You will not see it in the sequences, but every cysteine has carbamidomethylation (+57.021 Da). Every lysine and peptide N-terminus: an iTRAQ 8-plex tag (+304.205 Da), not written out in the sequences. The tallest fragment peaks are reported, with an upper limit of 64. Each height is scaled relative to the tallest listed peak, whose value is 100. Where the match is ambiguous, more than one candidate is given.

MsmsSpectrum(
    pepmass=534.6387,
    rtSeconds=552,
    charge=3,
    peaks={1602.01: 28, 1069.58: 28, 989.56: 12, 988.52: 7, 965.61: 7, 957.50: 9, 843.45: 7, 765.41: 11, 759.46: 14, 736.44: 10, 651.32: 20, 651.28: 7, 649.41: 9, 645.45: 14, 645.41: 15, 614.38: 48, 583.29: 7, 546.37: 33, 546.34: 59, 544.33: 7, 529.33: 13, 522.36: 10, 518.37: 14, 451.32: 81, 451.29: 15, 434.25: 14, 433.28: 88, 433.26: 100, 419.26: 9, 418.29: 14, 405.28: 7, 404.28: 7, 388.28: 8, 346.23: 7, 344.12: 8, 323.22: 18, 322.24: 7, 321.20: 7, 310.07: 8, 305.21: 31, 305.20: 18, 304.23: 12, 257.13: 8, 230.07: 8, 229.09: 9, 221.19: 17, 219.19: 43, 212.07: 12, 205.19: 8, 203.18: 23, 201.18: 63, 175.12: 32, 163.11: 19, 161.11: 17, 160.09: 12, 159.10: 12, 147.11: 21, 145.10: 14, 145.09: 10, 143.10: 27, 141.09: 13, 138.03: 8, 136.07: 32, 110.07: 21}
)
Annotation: {"imm(Y)": 136.07, "tag ion": 305.21, "internal-NND": 344.12, "a1": 405.28, "b1": 433.28, "y1": 451.32, "a2": 518.37, "b2-NH3": 529.33, "b2": 546.34, "y2": 614.38, "b3": 645.41, "b4": 759.46, "y4": 843.45, "y5": 957.50, "b6": 988.52}
First choice: QLVNNDYK (99%)
Mass error: -5.7 ppm; Bond coverage: 6 of 7; Observed mass: 1600.894 Da; Order not fixed by the main ion series: N5-D6

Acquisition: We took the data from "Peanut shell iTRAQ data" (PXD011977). Biological source: Arachis hypogaea. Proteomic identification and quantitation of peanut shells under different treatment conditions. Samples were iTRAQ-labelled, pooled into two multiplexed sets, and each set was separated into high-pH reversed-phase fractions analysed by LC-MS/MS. Recorded for this sample: run type: fraction series; material: shell; extract: high-pH reversed-phase peptide fraction; itraq channels: mixed treatment conditions. Enzyme used for proteolysis: trypsin. Mass spectrometer used: TripleTOF 5600.